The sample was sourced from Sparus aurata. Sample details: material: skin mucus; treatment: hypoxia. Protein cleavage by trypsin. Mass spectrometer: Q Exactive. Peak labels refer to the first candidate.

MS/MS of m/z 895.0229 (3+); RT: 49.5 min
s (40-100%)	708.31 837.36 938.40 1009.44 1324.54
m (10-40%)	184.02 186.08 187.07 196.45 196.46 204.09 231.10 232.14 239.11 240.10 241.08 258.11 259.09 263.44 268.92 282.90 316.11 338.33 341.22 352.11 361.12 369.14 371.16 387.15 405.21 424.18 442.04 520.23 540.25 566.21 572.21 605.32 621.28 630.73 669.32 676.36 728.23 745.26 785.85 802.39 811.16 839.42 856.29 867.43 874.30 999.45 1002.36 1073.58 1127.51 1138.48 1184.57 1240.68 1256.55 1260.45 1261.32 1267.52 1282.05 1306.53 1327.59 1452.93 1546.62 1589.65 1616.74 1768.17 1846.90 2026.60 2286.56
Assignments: int(GE) (187.07), int(TE) (231.10), b2-H2O (239.11), b2-NH3 (240.10), int(EE-H2O) (241.08), int(QE) (258.11), int(EE) (259.09), int(GEE) (316.11), b3-NH3 (369.14), int(QEE) (387.15), y3 (405.21), y4 (520.23), y5 (621.28), y6 (708.31), b6-NH3 (728.23), b6 (745.26), y7 (837.36), b7-H2O (856.29), b7 (874.30), y8 (938.40), b8 (1002.36), y9 (1009.44), y10 (1138.48), b10 (1260.45), y11 (1267.52), y12-H2O (1306.53), y12 (1324.54)
Possible identities:
* QQEEDDEQEEVGEEATESTDTER	99%
Elemental formula: C103H159N29O55
Theoretical neutral mass: 2682.0536 Da
Matched intensity: 52%
Bonds covered: 14 of 22
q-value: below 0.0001
Taxon: Sparus aurata
Residues the ladder does not order: Q1-D6, T21-R23
Probable second peptide in the scan: AEC[Carbamidomethyl]TAEQC[Carbamidomethyl]YTLTEGR (2+), giving y2 (232.14), b3 (361.12), y6 (676.36), y7 (839.42), y8 (999.45), y9 (1127.51), y10 (1256.55), y11 (1327.59)